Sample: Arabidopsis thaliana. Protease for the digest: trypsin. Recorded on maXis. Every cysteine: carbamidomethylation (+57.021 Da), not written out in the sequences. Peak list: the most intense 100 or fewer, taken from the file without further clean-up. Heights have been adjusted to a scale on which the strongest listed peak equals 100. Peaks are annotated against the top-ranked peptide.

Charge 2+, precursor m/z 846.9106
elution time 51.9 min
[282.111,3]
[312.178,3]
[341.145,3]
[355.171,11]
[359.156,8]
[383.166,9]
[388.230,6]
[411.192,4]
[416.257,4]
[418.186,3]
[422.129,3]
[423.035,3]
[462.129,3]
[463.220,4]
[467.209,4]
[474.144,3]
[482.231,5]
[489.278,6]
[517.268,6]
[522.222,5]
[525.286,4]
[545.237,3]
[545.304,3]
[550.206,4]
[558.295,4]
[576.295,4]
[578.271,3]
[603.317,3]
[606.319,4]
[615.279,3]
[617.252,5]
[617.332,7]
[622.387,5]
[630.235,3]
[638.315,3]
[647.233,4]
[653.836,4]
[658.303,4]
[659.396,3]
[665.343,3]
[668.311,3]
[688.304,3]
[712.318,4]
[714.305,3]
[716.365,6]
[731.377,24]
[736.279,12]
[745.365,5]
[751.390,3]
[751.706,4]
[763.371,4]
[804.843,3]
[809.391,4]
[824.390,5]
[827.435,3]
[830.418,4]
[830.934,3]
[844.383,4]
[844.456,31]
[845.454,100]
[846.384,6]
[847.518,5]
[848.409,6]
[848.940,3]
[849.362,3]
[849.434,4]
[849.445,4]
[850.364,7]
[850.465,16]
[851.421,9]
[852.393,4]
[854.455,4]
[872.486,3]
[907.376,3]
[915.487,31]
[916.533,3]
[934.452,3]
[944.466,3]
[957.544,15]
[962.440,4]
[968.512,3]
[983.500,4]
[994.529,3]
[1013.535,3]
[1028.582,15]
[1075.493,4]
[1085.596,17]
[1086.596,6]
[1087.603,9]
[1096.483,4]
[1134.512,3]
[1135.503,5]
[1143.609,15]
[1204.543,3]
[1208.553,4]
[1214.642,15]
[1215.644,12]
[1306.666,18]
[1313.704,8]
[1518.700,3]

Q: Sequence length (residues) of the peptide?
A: Residue count: 15.

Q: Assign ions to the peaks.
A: y3 = 388.230, y4 = 489.278, y5 = 617.332, y6 = 731.377, y7 = 844.456, y8 = 957.544, y9 = 1028.582, y10 = 1143.609, y11 = 1306.666, y11++ = 653.836, b5 = 550.206, b7 = 736.279, b8 = 849.362, b9 = 962.440, b11 = 1204.543, b14 = 1518.700, y7-NH3 = 827.435, y14-H2O++ = 809.391, b6-H2O = 647.233, a9 = 934.452, int YDAI = 463.220

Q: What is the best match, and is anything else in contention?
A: GDDVYDAILNQTNVR - 99%

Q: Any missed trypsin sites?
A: There are none.

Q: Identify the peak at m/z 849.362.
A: Ion b8 is the peak at m/z 849.362: the first 8 residues (GDDVYDAI), charge 1+.

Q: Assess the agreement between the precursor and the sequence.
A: Referenced to the computed m/z of 846.9130, the error is -2.9 ppm.

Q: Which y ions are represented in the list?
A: y3, y4, y5, y6, y7, y8, y9, y10 and y11.